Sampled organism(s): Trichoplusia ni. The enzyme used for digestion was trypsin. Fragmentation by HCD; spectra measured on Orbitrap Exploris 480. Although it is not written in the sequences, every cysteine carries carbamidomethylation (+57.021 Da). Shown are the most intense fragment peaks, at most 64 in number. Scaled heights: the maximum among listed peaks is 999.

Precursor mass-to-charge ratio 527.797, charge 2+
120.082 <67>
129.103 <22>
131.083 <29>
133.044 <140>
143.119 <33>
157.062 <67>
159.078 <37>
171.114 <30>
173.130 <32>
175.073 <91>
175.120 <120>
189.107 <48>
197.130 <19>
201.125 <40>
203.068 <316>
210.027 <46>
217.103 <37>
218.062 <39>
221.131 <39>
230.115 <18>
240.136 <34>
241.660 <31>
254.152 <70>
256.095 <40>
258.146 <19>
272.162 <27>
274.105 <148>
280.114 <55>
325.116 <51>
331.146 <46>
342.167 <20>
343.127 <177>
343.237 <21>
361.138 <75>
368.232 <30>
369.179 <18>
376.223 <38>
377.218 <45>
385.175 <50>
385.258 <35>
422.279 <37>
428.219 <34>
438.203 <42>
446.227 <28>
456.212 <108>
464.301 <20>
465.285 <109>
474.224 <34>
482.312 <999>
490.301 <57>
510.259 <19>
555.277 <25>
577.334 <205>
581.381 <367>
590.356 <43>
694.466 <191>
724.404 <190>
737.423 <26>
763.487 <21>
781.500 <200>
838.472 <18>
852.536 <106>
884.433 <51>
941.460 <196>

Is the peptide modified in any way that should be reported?
No, nothing to report.

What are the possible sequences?
SDASLVPPIR
ID confidence: confident, 99%
Alternatives: n/a

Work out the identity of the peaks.
131.083 → internal AS-CO
159.078 → internal AS
173.130 → internal SL-CO
175.073 → a2
175.120 → y1
197.130 → internal VP
201.125 → internal SL
203.068 → b2
254.152 → internal ASL-H2O
256.095 → b3-H2O
272.162 → internal ASL
274.105 → b3
343.127 → b4-H2O
361.138 → b4
368.232 → y3-NH3
385.258 → y3
446.227 → a5
456.212 → b5-H2O
464.301 → y4-H2O
465.285 → y4-NH3
474.224 → b5
482.312 → y4
555.277 → b6-H2O
581.381 → y5
694.466 → y6
763.487 → y7-H2O
781.500 → y7
852.536 → y8

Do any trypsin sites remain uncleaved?
None.

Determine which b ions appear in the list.
b2, b3, b4 and b5.